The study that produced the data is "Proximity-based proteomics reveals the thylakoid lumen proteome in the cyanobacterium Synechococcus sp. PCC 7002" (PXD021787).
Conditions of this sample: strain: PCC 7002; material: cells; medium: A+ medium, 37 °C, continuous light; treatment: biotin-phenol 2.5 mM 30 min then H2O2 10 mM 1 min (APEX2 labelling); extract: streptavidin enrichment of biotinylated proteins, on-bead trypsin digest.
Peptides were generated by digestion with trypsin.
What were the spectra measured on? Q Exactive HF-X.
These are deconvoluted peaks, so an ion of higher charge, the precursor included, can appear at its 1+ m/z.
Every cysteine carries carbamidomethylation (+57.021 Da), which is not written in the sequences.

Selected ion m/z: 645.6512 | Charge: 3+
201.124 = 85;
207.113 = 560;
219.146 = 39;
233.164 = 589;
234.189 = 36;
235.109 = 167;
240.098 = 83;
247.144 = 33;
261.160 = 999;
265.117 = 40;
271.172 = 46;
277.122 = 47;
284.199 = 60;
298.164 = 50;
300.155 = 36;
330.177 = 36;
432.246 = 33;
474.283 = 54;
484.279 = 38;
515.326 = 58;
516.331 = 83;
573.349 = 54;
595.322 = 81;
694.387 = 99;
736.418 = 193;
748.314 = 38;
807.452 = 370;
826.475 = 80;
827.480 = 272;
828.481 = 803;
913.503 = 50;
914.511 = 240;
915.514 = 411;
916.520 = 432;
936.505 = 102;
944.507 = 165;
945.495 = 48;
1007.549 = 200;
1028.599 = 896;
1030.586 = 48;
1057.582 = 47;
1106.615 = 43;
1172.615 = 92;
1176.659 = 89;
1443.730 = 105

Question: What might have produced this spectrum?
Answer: AYEQGDVDLHAYVWLR
Conf.: very high, 99%

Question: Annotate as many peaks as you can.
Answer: 207.113 is a2, 235.109 is b2, 271.172 is y2-NH3, 474.283 is y3, 573.349 is y4, 736.418 is y5, 807.452 is y6, 944.507 is y7, 1057.582 is y8, 1172.615 is y9, 1443.730 is y12

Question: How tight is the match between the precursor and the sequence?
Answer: From the calculated m/z, 645.6514, an error of -0.3 ppm follows.

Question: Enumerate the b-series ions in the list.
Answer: b2.

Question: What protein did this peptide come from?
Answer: DNA-directed RNA polymerase subunit gamma (rpoC1, Q55085, Picosynechococcus sp.), residues 544 to 559.